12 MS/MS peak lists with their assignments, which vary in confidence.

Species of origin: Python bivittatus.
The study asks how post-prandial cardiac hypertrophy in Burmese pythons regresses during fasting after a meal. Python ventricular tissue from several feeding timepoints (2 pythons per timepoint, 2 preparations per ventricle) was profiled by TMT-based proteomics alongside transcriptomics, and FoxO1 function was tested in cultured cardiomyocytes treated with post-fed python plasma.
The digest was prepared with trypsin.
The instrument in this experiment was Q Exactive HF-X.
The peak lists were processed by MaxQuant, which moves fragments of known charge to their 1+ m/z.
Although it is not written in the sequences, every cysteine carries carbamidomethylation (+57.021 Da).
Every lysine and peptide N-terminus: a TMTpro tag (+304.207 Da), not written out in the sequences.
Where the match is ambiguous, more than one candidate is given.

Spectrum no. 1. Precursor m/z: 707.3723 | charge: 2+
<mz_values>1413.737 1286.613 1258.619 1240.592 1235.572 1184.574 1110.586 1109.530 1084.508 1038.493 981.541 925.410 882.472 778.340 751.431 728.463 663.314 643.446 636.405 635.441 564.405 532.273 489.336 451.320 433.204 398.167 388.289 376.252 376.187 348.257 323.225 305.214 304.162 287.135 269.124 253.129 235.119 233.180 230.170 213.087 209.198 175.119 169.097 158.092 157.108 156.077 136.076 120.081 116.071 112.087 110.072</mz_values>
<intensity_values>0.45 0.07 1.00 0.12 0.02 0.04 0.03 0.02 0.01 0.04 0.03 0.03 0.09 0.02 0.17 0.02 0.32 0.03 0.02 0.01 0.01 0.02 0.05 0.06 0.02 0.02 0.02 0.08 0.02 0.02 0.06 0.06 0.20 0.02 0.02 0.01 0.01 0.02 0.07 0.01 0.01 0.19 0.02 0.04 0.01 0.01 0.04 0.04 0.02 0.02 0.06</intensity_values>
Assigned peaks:
y1 +R	175.119
y2 +E	304.162
y3 +E	433.204
y4 +V	532.273
y5 +M	663.314
y6 +D	778.340
y7 +F	925.410
y8 +L	1038.493
b1 +A	376.252
b2 +L	489.336
b3 +F	636.405
b4 +D	751.431
b5 +M	882.472
b6 +V	981.541
b7 +E	1110.586
y1-H2O	157.108
y1-NH3	158.092
y2-NH3	287.135
a1	348.257
precursor	1413.737
internal LFD	376.187
immonium R-NH3	112.087
immonium F	120.081
whole tag	305.214
Ranking:
1. ALFDMVEER	high, 99%
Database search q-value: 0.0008
Source protein: Cytosolic 5'-nucleotidase 1B (LOC103065373, A0A9F2NV87)
Precursor neutral mass: 1412.730 Da

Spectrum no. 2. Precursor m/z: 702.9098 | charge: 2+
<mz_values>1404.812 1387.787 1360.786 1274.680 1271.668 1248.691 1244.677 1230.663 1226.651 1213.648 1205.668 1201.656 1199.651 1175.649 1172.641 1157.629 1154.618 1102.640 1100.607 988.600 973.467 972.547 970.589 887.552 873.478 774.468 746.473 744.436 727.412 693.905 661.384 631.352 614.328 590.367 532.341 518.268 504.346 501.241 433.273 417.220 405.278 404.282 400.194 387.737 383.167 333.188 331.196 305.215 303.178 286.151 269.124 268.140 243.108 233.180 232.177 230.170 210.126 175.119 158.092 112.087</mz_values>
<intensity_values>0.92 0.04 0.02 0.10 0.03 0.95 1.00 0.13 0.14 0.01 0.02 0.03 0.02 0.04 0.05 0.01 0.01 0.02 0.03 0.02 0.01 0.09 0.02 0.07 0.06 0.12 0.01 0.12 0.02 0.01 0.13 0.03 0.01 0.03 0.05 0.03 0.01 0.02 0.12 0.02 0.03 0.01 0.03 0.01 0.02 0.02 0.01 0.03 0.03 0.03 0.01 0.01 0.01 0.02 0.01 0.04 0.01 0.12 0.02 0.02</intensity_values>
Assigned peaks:
y1 +R	175.119
y2 +Q	303.178
y3 +N	417.220
y4 +T	518.268
y5 +L	631.352
y6 +L	744.436
y7 +E	873.478
y8 +V	972.547
b1 +Q	433.273
b2 +V	532.341
b3 +E	661.384
b4 +L	774.468
b5 +L	887.552
b6 +T	988.600
b7 +N	1102.640
y1-NH3	158.092
y2-NH3	286.151
y3-NH3	400.194
y4-NH3	501.241
y5-NH3	614.328
y6-NH3	727.412
b6-H2O	970.589
a1	405.278
a2	504.346
a4	746.473
precursor-H2O++	693.905
precursor	1404.812
immonium R-NH3	112.087
whole tag	305.215
Ranking:
1. QVELLTNQR	high, 99%
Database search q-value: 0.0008
Source protein: Desmin (DES, A0A9F2KTA2)
Precursor neutral mass: 1403.805 Da

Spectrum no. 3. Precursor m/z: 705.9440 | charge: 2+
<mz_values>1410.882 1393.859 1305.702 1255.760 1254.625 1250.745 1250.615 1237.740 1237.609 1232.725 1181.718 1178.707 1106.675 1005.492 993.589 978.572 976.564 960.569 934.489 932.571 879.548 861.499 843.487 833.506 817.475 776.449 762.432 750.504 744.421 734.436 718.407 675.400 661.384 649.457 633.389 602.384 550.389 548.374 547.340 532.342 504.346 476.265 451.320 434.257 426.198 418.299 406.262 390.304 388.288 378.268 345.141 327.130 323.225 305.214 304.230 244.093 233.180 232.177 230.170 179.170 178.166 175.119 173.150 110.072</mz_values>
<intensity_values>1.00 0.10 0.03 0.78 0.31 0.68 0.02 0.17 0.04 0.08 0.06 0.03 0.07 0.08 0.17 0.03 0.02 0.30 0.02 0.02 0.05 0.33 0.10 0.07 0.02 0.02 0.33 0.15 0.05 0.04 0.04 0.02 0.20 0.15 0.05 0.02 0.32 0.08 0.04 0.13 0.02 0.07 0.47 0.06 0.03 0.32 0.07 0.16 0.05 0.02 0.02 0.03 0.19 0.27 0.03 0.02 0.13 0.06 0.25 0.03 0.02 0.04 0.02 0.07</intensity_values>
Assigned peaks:
y1 +K	451.320
y2 +V	550.389
y3 +V	649.457
y4 +T	750.504
y5 +E	879.548
y6 +N	993.589
b1 +L	418.299
b2 +N	532.342
b3 +E	661.384
b4 +T	762.432
b5 +V	861.499
b6 +V	960.569
y6-NH3	976.564
b4-H2O	744.421
b5-H2O	843.487
a1	390.304
a2	504.346
a3	633.389
a4	734.436
a5	833.506
a6	932.571
precursor	1410.882
internal NET-H2O	327.130
internal NET	345.141
whole tag	305.214
Ranking:
1. LNETVVK	high, 99%
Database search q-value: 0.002
Precursor neutral mass: 1409.873 Da

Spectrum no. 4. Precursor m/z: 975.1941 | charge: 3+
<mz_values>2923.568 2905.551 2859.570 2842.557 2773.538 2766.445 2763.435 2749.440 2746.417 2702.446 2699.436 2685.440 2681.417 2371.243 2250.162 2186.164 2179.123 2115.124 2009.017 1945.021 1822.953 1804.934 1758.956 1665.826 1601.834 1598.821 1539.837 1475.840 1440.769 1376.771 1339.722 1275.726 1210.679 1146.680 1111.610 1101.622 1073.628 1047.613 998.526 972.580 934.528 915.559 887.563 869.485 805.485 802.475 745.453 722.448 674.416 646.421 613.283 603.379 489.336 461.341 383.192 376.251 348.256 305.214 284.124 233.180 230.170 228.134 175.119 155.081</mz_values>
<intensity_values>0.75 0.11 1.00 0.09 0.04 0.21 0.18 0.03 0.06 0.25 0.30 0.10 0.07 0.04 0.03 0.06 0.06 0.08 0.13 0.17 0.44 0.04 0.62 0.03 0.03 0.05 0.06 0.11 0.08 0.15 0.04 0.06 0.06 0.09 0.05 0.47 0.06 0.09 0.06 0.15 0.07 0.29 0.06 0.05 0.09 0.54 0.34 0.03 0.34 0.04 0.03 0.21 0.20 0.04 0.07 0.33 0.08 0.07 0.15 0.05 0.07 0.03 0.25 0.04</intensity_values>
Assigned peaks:
y1 +R	175.119
y3 +KD	722.448
y4 +M[Oxidation]	869.485
y5 +E	998.526
y6 +I	1111.610
y7 +V	1210.679
y8 +E	1339.722
y9 +T	1440.769
y10 +V	1539.837
y13 +PGE	1822.953
y15 +GE	2009.017
y17 +GI	2179.123
y18 +A	2250.162
b1 +A	376.251
b2 +I	489.336
b3 +N	603.379
b4 +A	674.416
b5 +A	745.453
b6 +G	802.475
b7 +I	915.559
b8 +G	972.580
b9 +E	1101.622
b21	2749.440
y4-CH4SO	805.485
y5-CH4SO	934.528
y6-CH4SO	1047.613
y7-CH4SO	1146.680
y8-CH4SO	1275.726
y9-CH4SO	1376.771
y10-CH4SO	1475.840
y13-CH4SO	1758.956
y13-H2O	1804.934
y15-CH4SO	1945.021
y17-CH4SO	2115.124
y18-CH4SO	2186.164
y20-CH4SO	2371.243
b21-CH4SO	2685.440
a1	348.256
a2	461.341
a4	646.421
a7	887.563
a9	1073.628
precursor	2923.568
internal PG	155.081
internal IN	228.134
internal GEP	284.124
internal PGEV	383.192
internal PGEVTE	613.283
whole tag	305.214
Ranking:
1. AINAAGIGEPGEVTEVIEM[Oxidation]KDR	high, 99%
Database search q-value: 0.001
Source protein: Titin (TTN, A0A9F5I8Y1)
Precursor neutral mass: 2922.560 Da

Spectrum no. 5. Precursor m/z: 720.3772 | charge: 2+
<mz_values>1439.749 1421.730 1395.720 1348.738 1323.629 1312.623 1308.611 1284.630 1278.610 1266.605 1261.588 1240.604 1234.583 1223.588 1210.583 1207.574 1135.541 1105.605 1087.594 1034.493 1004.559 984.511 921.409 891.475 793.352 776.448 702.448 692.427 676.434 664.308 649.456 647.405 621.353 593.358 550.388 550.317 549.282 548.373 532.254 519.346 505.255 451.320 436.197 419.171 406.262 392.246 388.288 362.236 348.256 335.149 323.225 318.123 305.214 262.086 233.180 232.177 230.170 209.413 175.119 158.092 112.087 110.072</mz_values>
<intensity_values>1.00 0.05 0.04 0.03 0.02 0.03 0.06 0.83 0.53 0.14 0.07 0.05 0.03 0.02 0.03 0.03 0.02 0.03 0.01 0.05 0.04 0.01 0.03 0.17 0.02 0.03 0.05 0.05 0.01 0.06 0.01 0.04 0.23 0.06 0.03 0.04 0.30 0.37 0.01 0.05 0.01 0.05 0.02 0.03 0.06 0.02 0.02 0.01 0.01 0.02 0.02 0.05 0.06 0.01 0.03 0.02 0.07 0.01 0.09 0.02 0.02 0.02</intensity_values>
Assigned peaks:
y1 +R	175.119
y2 +C	335.149
y3 +T	436.197
y4 +L	549.282
y5 +D	664.308
y6 +E	793.352
y7 +Q	921.409
y8 +L	1034.493
b1 +T	406.262
b2 +L	519.346
b3 +Q	647.405
b4 +E	776.448
b5 +D	891.475
b6 +L	1004.559
b7 +T	1105.605
y1-NH3	158.092
y2-NH3	318.123
y3-NH3	419.171
y4-NH3	532.254
b7-H2O	1087.594
precursor	1439.749
immonium R-NH3	112.087
whole tag	305.214
Ranking:
1. TLQEDLTCR	high, 99%
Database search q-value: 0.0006
Source protein: Prolow-density lipoprotein receptor-related protein 1 (LRP1, A0A9F2R5H0)
Precursor neutral mass: 1438.740 Da

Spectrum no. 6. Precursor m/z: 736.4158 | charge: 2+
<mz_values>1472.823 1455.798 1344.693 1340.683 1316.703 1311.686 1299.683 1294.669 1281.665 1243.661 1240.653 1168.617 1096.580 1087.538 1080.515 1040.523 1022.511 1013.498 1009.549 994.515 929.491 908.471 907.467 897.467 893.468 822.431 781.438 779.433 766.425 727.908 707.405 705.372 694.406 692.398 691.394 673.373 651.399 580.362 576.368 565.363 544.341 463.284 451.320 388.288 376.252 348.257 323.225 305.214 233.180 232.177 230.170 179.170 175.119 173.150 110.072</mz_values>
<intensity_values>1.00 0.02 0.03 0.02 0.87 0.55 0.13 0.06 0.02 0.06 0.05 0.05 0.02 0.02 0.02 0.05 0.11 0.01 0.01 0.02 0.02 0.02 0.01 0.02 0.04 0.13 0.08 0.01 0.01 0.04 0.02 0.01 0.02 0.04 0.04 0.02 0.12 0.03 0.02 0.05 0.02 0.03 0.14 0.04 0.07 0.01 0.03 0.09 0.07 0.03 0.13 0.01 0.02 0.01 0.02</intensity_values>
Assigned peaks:
y1 +K	451.320
y2 +N	565.363
y3 +E	694.406
y4 +S	781.438
y6 +LD	1009.549
y7 +S	1096.580
b1 +A	376.252
b2 +S	463.284
b3 +L	576.368
b4 +D	691.394
b6 +SE	907.467
a1	348.257
precursor-NH3++	727.908
whole tag	305.214
b6 iso1	908.471
Ranking:
1. ASLDSENK	fairly high, 90%
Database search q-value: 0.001
Source protein: Glutathione synthetase (GSS, A0A9F5IWY5)
Precursor neutral mass: 1470.817 Da

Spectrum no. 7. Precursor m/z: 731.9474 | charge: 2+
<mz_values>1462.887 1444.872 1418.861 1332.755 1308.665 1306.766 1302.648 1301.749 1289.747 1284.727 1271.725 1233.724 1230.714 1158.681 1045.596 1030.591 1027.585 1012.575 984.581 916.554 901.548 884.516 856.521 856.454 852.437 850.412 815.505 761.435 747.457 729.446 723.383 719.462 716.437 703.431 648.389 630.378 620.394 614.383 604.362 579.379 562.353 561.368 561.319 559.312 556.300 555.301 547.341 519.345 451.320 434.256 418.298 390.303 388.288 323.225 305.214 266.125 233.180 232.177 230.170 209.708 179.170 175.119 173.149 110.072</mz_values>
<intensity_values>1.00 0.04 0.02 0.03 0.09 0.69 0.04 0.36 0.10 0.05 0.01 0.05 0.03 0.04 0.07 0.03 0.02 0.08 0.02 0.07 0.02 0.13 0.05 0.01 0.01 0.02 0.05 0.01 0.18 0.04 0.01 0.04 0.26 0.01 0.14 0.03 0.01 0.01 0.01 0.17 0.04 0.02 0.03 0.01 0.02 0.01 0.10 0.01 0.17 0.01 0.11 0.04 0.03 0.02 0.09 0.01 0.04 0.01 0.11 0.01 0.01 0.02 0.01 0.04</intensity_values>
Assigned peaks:
y1 +K	451.320
y2 +Q	579.379
y3 +H	716.437
y4 +V	815.505
y5 +T	916.554
y6 +E	1045.596
b1 +L	418.298
b2 +E	547.341
b3 +T	648.389
b4 +V	747.457
b5 +H	884.516
b6 +Q	1012.575
y2-H2O	561.368
y2-NH3	562.353
y6-H2O	1027.585
b3-H2O	630.378
b4-H2O	729.446
a1	390.303
a2	519.345
a3	620.394
a4	719.462
a5	856.521
a6	984.581
precursor	1462.887
immonium H	110.072
whole tag	305.214
Ranking:
1. LETVHQK	high, 99%
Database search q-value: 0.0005
Source protein: Plectin isoform X1 (LOC103048428, A0A9F3QTW4)
Precursor neutral mass: 1461.880 Da

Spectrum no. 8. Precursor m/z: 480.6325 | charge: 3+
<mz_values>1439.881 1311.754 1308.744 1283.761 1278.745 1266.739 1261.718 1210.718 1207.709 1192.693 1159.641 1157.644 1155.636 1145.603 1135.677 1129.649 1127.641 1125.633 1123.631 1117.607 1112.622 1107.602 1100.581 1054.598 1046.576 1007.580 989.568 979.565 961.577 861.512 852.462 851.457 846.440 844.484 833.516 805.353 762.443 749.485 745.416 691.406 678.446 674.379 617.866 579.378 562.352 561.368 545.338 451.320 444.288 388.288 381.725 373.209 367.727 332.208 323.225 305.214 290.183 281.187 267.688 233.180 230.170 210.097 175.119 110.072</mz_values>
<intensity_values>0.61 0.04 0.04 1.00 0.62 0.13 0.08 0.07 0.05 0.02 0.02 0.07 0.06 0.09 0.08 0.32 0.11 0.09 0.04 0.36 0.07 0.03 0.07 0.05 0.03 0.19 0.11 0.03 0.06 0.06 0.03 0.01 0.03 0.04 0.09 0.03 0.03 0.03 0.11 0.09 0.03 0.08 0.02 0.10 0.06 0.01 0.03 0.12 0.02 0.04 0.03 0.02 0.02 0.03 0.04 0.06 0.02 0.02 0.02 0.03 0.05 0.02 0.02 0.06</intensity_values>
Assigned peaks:
y1 +K	451.320
y2 +Q	579.378
y3 +V	678.446
y4 +A	749.485
y6 +TE	979.565
b3 +RTE	691.406
b4 +A	762.443
b4++	381.725
b5 +V	861.512
b6 +Q	989.568
y2-H2O	561.368
b2-NH3	545.338
b3-NH3	674.379
b4-NH3	745.416
b4-NH3++	373.209
b5-NH3	844.484
a5	833.516
a6	961.577
precursor	1439.881
whole tag	305.214
Ranking:
1. RTEAVQK	high, 99%
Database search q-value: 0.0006
Source protein: Chloride intracellular channel protein (CLIC1, A0A9F2WHD1)
Precursor neutral mass: 1438.876 Da

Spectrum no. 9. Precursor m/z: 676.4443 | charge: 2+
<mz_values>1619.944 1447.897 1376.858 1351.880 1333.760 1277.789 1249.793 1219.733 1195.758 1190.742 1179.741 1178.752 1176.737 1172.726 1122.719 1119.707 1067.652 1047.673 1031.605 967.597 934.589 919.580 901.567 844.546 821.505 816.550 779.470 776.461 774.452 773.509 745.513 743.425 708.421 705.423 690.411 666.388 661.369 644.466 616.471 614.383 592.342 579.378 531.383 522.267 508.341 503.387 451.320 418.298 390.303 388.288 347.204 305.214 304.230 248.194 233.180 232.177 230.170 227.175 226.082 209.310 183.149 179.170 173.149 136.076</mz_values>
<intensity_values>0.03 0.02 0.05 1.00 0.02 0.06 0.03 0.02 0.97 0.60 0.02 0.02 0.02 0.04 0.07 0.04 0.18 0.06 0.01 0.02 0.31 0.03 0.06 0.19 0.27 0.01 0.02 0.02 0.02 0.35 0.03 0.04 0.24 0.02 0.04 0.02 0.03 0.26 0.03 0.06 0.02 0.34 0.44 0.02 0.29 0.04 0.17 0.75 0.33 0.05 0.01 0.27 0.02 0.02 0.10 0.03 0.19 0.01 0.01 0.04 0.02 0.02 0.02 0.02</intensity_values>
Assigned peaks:
y1 +K	451.320
y2 +G	508.341
y3 +A	579.378
y4 +E	708.421
y5 +L	821.505
y6 +I	934.589
b1 +I	418.298
b2 +I	531.383
b3 +L	644.466
b4 +E	773.509
b5 +A	844.546
b6 +G	901.567
y4-H2O	690.411
a1	390.303
a2	503.387
a3	616.471
a4	745.513
a5	816.550
precursor	1351.880
internal IL	227.175
whole tag	305.214
Ranking:
1. IILEAGK	medium, 80%
2. ILLEAGK	very low, 15%
Precursor neutral mass: 1350.874 Da

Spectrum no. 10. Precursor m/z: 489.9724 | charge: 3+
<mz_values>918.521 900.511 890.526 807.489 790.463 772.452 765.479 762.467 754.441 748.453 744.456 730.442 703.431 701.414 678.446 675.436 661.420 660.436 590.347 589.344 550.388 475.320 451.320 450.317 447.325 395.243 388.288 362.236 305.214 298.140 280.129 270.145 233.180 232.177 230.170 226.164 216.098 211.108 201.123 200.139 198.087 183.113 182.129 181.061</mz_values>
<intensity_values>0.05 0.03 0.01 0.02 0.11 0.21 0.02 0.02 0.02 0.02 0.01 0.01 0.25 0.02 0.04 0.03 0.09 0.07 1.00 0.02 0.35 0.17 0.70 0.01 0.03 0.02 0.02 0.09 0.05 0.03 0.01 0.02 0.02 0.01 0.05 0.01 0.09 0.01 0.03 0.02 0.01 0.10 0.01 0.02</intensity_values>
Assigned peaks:
y1 +K	451.320
y1++	226.164
y2 +V	550.388
y3 +Q	678.446
y4 +S	765.479
b1 +G	362.236
b2 +I	475.320
b3 +D	590.347
b4 +L	703.431
b5 +S	790.463
b6 +Q	918.521
y3-H2O	660.436
y3-NH3	661.420
y4-NH3	748.453
b5-H2O	772.452
b6-H2O	900.511
a2	447.325
a4	675.436
a5	762.467
a6	890.526
internal LS-H2O	183.113
internal SQ-H2O	198.087
internal LS	201.123
internal SQ	216.098
whole tag	305.214
Ranking:
1. GIDLSQVK	high, 99%
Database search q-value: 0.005
Source protein: Acetyltransferase component of pyruvate dehydrogenase complex (DLAT, A0A9F5ITD0)
Precursor neutral mass: 1466.895 Da

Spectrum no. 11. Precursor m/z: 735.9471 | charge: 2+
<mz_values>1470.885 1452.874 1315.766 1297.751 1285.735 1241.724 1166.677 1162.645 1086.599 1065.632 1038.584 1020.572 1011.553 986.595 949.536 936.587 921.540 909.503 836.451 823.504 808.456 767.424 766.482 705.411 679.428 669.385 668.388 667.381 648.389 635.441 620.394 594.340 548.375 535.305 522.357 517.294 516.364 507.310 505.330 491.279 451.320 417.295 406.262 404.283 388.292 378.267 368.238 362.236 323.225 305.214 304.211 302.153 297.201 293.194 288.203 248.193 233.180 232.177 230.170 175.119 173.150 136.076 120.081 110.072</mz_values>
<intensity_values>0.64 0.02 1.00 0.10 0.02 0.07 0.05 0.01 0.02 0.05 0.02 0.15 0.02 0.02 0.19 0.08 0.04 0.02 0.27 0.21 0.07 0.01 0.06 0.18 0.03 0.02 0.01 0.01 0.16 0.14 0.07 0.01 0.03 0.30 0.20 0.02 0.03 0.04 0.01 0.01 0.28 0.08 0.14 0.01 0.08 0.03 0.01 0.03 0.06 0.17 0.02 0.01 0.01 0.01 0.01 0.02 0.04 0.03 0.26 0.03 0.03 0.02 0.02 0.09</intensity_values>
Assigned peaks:
y1 +K	451.320
y2 +A	522.357
y3 +L	635.441
y4 +M	766.482
y5 +G	823.504
y6 +I	936.587
y7 +E	1065.632
b1 +T	406.262
b2 +E	535.305
b3 +I	648.389
b4 +G	705.411
b5 +M	836.451
b6 +L	949.536
b7 +A	1020.572
y2-NH3	505.330
b2-H2O	517.294
a1	378.267
a2	507.310
a3	620.394
a5	808.456
a6	921.540
precursor	1470.885
internal IGM	302.153
whole tag	305.214
Ranking:
1. TEIGMLAK	high, 99%
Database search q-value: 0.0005
Source protein: GTP:AMP phosphotransferase AK3, mitochondrial (AK3, A0A9F2R087)
Precursor neutral mass: 1469.880 Da

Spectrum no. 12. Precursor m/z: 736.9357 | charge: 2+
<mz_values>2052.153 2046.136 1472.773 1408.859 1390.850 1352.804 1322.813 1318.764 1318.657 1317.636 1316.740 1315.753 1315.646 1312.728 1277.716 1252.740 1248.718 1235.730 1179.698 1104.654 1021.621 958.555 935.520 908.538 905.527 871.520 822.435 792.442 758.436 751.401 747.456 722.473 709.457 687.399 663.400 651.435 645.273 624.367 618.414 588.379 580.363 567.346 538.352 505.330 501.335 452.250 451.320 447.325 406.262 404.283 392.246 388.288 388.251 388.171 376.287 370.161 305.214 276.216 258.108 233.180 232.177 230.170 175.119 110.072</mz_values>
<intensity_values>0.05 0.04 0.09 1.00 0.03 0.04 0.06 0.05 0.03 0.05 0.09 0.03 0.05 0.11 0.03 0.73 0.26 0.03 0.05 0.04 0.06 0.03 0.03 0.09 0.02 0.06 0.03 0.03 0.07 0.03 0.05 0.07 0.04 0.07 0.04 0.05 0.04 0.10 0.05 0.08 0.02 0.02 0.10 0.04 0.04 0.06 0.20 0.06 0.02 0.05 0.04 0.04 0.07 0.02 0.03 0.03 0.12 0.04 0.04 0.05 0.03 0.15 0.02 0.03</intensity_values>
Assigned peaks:
y1 +K	451.320
y2 +S	538.352
y3 +L	651.435
y4 +A	722.473
y6 +GE	908.538
y7 +I	1021.621
b1 +M[Oxidation]	452.250
b4 +IGE	751.401
b5 +A	822.435
b6 +L	935.520
b2-CH4SO	501.335
b4-CH4SO	687.399
b5-CH4SO	758.436
b6-CH4SO	871.520
b7-CH4SO	958.555
whole tag	305.214
Ranking:
1. M[Oxidation]IGEALSK	fairly high, 90%
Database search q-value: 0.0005
Source protein: Prohibitin (PHB2, A0A9F2QA07)
Precursor neutral mass: 1471.857 Da